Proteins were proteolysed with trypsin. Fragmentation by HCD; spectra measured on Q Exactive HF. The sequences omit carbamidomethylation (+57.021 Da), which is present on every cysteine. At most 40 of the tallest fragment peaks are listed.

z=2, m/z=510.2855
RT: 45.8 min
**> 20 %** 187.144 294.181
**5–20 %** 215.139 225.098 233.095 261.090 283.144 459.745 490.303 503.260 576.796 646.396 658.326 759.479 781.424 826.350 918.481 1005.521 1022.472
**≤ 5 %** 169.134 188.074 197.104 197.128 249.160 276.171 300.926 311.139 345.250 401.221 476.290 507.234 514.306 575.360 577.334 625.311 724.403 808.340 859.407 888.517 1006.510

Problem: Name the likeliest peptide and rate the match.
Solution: {"MELAVMVVK": "99%"}

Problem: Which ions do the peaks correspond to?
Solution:
- 261.09: b2
- 233.10: a2
- 759.48: y7
- 646.40: y6
- 888.52: y8
- 575.36: y5
- 476.29: y4
- 345.25: y3

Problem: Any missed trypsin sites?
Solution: No.